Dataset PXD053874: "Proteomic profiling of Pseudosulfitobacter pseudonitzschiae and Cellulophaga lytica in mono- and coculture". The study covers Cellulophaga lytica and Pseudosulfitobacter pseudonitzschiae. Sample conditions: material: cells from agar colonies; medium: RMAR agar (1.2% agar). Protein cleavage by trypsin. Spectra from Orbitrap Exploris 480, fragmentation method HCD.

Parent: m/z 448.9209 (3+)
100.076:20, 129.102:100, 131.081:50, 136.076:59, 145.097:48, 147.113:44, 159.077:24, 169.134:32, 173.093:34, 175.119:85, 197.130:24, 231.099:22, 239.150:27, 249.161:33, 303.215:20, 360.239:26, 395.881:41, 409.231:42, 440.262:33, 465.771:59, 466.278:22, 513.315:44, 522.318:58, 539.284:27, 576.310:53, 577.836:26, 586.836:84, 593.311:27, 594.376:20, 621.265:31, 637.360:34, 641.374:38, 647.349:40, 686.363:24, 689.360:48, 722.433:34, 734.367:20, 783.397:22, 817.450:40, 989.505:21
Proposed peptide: ATEIIKEQEKR (high)
Molecular formula: C57H101N17O20 | Mass error: -0.0 ppm | Explained intensity: 42% | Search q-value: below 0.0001 | Protein: Aminopeptidase N (Celly_0857, F0RD02) | Precursor neutral mass: 1343.741 Da | Order not fixed by the main ion series: E7-E9
Peak identities: 175.119 = y1, 303.215 = y2, 689.360 = y5, 817.450 = y6, 409.231 = y6 2+, 465.771 = y7 2+, 522.318 = y8 2+, 586.836 = y9 2+, 637.360 = y10 2+, 173.093 = b2, 513.315 = y8-H2O 2+, 577.836 = y9-H2O 2+, 145.097 = a2, 231.099 = internal TE
Another precursor seems to contribute: SAPVENVATDGKR/3 at m/z 448.57, with 159.077 = b2, 360.239 = y3, 576.310 = y5, 647.349 = y6, 989.505 = y9